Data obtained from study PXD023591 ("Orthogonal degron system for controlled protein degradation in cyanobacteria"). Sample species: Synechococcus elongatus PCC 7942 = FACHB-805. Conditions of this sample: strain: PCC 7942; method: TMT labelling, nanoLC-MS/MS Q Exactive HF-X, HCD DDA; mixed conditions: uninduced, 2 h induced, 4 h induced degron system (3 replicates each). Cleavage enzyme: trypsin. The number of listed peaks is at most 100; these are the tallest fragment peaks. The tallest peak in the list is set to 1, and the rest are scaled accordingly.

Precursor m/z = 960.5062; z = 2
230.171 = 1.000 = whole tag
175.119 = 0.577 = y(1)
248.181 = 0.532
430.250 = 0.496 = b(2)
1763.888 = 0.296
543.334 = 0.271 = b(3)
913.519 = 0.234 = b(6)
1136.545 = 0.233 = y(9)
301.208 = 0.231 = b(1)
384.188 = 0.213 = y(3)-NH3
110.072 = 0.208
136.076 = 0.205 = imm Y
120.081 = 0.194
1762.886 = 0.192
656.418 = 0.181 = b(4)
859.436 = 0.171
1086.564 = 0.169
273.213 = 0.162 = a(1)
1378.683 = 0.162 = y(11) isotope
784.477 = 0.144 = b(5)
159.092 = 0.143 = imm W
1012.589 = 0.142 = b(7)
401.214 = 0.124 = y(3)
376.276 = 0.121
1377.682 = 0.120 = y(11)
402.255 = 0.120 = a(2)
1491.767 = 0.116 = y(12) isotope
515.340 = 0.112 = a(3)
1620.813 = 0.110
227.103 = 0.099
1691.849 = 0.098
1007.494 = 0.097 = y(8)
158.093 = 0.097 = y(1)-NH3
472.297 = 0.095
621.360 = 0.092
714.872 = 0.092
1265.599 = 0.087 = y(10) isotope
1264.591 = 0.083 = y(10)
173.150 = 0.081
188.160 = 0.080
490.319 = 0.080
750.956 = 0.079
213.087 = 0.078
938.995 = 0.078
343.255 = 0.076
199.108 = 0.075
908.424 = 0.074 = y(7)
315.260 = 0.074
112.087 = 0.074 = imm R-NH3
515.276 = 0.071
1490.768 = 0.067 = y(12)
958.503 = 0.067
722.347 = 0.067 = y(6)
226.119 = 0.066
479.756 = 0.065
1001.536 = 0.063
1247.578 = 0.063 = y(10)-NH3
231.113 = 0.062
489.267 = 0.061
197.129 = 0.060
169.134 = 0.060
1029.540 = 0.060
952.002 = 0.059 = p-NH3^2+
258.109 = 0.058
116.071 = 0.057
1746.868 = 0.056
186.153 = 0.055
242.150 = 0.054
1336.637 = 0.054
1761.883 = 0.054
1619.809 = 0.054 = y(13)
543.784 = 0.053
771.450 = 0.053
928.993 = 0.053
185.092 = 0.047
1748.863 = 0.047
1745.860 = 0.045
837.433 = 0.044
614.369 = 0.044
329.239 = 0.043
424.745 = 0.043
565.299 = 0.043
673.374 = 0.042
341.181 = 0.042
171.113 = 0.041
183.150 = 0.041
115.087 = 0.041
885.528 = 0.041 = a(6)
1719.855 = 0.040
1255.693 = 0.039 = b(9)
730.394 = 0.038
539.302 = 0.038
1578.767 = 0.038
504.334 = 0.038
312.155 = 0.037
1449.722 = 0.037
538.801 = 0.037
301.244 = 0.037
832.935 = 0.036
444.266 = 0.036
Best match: [TMT6plex]-AEILQEVWGYTPER
Confidence: high
Lower-ranked matches: none
Elemental formula: C85[13C]4H135N20[15N]O26; Theoretical neutral mass: 1918.9992 Da; Bonds covered: 11 of 13; Measured neutral mass: 1918.998 Da; Residues the ladder does not order: Y10-T11, P12-E13
Further peaks fit a co-eluting peptide: [TMT6plex]-VDGATGEVAGVFTAIQPSDTDMGGK[TMT6plex]/3 at m/z 961.16, with 376.276 (y(1)) | 444.266 (b(2)) | 490.319 (y(3)) | 621.360 (y(4)) | 673.374 (b(5)) | 730.394 (b(6)) | 837.433 (y(6)) | 859.436 (b(7)) | 958.503 (b(8)) | 1029.540 (b(9)) | 1086.564 (b(10))